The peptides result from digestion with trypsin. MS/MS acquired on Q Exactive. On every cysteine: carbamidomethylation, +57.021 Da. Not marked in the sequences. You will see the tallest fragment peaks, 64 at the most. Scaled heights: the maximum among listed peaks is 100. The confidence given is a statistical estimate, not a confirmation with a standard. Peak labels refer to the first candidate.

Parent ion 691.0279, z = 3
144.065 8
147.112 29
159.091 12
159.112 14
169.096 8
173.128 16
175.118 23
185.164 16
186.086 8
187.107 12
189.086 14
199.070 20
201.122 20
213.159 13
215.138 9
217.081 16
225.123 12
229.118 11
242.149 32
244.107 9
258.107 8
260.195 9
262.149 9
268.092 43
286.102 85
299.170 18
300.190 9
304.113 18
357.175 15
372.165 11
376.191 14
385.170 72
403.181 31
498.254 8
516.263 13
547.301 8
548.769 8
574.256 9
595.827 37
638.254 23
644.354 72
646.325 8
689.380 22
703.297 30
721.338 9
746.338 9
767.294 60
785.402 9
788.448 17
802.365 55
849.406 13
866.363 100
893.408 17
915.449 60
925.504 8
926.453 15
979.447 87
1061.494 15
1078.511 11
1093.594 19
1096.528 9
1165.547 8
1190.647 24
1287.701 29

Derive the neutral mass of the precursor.
2070.062 Da, calculated as (m/z − 1.00728) × 3.

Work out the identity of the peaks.
147.11,y1
159.09,Imm-W
225.12,b2-NH3
242.15,b2
260.20,y2
299.17,b3
372.17,internal-QGW
547.30,y11^2+
595.83,y12^2+
644.35,y13^2+
689.38,y7
785.40,y16-NH3^2+
788.45,y8
925.50,y9
1093.59,y11
1190.65,y12
1287.70,y13

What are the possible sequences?
LQGWQGNPPPAHVGSSPTLK (very strong)
Probably mixed in: EAGGQCYSCPAFQEAENR/3 at m/z 691.95, with y1 175.12, b3 258.11, y6 746.34, y7 893.41, y9 1061.49